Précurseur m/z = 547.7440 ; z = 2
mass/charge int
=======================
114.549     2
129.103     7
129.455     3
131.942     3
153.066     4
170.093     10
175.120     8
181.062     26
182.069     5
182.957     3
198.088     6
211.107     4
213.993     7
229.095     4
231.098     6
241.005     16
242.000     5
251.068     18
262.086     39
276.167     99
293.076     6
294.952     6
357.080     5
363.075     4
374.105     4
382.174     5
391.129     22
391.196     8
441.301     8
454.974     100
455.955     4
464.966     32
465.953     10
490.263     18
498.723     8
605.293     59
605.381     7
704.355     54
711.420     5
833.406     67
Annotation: {"175.120": "y1", "276.167": "y2", "391.196": "y3", "490.263": "y4", "605.293": "y5", "704.355": "y6", "833.406": "y7", "262.086": "b2", "391.129": "b3", "198.088": "b2-CH4SO", "374.105": "b3-NH3"}
Hits:
- NM[Oxidation]EVDVDTR (0.99)
Mods: oxidation on M2 | Chemical formula: C42H71N13O19S | Theoretical neutral mass: 1093.4710 Da | Error: +2.2 ppm | Share of listed intensity explained: 54% | Measured neutral mass: 1093.473 Da

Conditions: Taxonomy: Homo sapiens. Note that fragmentation was by HCD.